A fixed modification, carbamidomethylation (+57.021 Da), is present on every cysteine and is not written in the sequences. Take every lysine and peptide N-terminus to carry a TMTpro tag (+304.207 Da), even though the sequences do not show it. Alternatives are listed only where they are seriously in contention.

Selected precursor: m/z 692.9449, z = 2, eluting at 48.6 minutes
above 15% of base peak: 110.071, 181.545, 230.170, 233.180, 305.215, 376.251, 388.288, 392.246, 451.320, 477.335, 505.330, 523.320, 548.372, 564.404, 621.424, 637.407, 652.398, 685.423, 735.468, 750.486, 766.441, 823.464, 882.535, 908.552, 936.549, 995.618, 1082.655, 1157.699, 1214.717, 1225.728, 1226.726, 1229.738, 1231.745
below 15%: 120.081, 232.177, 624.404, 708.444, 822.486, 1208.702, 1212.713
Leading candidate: AFIANLK
Assignment confidence: probable
Modifications: only the fixed ones; Molecular formula: C53[13C]14H111N11[15N]4O15; Monoisotopic mass: 1383.8735 Da; Precursor error: +1.2 ppm; Intensity explained: 20%; Backbone bonds with an ion: 4 of 6; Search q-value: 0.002; Species: Mus musculus; Measured neutral mass: 1383.875 Da; Residues the ladder does not order: I3-N5
Annotation: y1+ (451.320); y2+ (564.404); b1+ (376.251); b2+ (523.320); Imm-F (120.081); tag ion (305.215)

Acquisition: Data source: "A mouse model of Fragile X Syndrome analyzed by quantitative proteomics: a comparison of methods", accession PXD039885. In terms of species, the sample is from Mus musculus. Sample details: material: cerebellum; tmt mix: wild type and Fmr1 knockout. enzyme=trypsin. Run on Orbitrap Eclipse, fragmented with HCD.